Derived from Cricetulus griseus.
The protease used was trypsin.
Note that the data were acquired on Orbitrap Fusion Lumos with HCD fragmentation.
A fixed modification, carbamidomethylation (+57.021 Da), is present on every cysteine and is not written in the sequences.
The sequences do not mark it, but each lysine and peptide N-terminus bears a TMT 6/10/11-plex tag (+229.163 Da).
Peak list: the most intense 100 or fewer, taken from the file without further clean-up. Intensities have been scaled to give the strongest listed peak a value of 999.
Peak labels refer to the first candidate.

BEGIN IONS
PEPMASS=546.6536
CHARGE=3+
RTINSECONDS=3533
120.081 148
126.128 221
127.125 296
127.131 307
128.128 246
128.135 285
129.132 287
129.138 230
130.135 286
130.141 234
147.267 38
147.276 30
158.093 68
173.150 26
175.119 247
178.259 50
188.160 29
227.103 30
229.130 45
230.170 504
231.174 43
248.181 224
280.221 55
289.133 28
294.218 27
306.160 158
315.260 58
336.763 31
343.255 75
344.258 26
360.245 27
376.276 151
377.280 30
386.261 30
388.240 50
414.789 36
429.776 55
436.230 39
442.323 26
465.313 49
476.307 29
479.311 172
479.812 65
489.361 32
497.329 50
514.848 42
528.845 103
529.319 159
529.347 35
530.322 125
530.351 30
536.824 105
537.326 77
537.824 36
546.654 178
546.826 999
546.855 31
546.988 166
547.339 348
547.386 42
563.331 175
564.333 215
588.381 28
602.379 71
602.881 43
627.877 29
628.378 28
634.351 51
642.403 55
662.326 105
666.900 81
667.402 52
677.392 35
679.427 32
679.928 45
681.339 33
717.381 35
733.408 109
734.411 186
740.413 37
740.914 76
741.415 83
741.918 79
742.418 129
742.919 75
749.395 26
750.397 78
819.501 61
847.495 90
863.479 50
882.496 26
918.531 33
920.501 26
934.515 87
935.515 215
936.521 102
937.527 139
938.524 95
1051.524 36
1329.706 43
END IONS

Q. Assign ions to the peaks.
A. {"175.12": "y1 +R", "306.16": "y2 +M", "681.34": "y5 +VFE", "1051.52": "y8 +LQE", "294.22": "b1 2+ +K", "414.79": "b3 2+ +LQ", "479.31": "b4 2+ +E", "528.85": "b5 2+ +V", "602.38": "b6 2+ +F", "666.90": "b7 2+ +E", "158.09": "y1-NH3", "289.13": "y2-NH3", "546.65": "precursor 3+", "120.08": "imm F", "230.17": "tag ion", "126.13": "reporter", "127.13": "reporter", "127.13": "reporter", "128.13": "reporter", "128.14": "reporter", "129.13": "reporter", "129.14": "reporter", "130.14": "reporter", "130.14": "reporter", "231.17": "tag ion isotope", "479.81": "b4 2+ isotope", "529.35": "b5 2+ isotope", "546.99": "precursor 3+ isotope", "602.88": "b6 2+ isotope", "667.40": "b7 2+ isotope"}

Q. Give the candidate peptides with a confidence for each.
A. KLQEVFEMR
Certainty: 99%